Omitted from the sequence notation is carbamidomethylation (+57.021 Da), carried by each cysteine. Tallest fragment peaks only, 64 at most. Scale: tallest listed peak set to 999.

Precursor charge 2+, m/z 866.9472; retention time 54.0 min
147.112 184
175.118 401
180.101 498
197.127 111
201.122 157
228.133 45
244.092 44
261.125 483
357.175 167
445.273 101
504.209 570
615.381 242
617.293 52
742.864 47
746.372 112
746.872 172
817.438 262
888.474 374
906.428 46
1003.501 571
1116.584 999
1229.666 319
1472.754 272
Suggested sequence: LM[Oxidation]NEILDASN[Deamidated]GLGAAVK
P(correct): 0.98
Could also be: none in contention
Mods: oxidation on M2 and deamidation on N10
Elemental formula: C73H125N19O27S
Calculated monoisotopic mass: 1731.8713 Da
Error: +4.9 ppm
Observed mass: 1731.880 Da
Peak labels:
147.112 184 y1
175.118 401 ?
180.101 498 ?
197.127 111 b2-CH4SO
201.122 157 ?
228.133 45 internal GLG
244.092 44 internal NE
261.125 483 b2
357.175 167 internal NEI
445.273 101 y5
504.209 570 b4
615.381 242 y7
617.293 52 b5
742.864 47 ?
746.372 112 ?
746.872 172 ?
817.438 262 y9
888.474 374 y10
906.428 46 ?
1003.501 571 y11
1116.584 999 y12
1229.666 319 y13
1472.754 272 y15

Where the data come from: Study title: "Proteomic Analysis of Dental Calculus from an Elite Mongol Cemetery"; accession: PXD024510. Dental calculus demineralised and proteins extracted by SP3 modified for calculus, trypsin digestion; nanoLC on C18 HSS T3 column, Q Exactive or Q Exactive HF, data-dependent top-12 HCD. Conditions of this sample: organism: Homo sapiens; material: dental calculus (archaeological); extract: SP3 protein extraction, trypsin digest. Proteins were proteolysed with trypsin.